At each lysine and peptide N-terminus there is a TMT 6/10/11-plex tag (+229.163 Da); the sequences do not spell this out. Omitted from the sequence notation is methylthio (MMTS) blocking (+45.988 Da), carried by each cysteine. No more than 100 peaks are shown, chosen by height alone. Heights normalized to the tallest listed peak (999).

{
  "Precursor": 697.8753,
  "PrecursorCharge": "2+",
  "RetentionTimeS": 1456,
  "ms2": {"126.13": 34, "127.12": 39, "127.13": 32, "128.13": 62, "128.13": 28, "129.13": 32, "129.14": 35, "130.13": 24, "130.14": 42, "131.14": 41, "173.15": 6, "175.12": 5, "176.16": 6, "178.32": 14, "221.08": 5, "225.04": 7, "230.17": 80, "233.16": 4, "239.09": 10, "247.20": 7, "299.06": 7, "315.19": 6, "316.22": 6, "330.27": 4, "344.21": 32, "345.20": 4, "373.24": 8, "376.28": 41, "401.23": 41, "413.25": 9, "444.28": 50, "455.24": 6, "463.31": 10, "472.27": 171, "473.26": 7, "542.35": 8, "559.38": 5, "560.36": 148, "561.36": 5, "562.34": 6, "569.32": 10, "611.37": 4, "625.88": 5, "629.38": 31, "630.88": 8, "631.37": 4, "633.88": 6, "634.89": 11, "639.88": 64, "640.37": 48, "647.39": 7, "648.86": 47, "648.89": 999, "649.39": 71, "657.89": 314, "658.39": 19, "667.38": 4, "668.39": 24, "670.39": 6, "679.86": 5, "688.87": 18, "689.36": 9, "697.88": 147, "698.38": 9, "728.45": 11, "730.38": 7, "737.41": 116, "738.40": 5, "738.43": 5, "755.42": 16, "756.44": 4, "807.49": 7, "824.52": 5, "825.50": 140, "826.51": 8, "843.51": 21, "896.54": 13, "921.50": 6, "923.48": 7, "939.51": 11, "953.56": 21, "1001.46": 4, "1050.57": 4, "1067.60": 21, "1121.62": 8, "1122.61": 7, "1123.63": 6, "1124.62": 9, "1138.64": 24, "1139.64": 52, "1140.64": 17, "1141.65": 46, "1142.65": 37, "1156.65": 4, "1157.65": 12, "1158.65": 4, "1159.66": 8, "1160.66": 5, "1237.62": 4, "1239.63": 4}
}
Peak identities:
376.28 y(1)
463.31 y(2)
560.36 y(3)
923.48 y(6)
344.21 b(1)
401.23 b(2)
472.27 b(3)
569.32 b(4)
668.39 b(5)
542.35 y(3)-18
629.38 y(4)-98
315.19 y(4)-98^2+
728.45 y(5)-98
825.50 y(6)-98
413.25 y(6)-98^2+
896.54 y(7)-98
953.56 y(8)-98
455.24 b(3)-17
737.41 b(6)-98
921.50 b(8)-98
1001.46 b(8)-18
316.22 a(1)
373.24 a(2)
444.28 a(3)
648.89 prec-98^2+
688.87 prec-18^2+
697.88 prec^2+
230.17 cleaved tag
126.13 reporter ion
127.12 reporter ion
127.13 reporter ion
128.13 reporter ion
128.13 reporter ion
129.13 reporter ion
129.14 reporter ion
130.13 reporter ion
130.14 reporter ion
131.14 reporter ion
561.36 y(3) isotope
649.39 prec-98^2+ isotope
698.38 prec^2+ isotope
826.51 y(6)-98 isotope
Suggested sequence: NGAPVS[+79.9663]PSK
Reliability: highly likely, 95%
Chemical formula: C52[13C]8H102N13[15N]2O20P | Bonds covered: 8 of 8 | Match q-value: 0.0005 | Protein: Myomesin-1 (Myom1, Q62234) | Position in protein: 426-434 | Precursor neutral mass: 1393.736 Da | Order taken from the database: none

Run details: Organism: Mus musculus. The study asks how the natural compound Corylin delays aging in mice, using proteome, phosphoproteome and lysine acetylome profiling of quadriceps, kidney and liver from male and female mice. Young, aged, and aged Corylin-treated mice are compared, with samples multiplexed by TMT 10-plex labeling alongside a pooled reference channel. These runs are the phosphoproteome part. Sample conditions: strain: C57BL/6J; material: quadriceps muscle; extract: TiO2 phosphopeptide enrichment (acetyl-lysine flow-through); sex: female; mixed groups: young, aged, aged + Corylin, pooled reference. Digestion was done with trypsin. Acquisition was done on Orbitrap Fusion Lumos.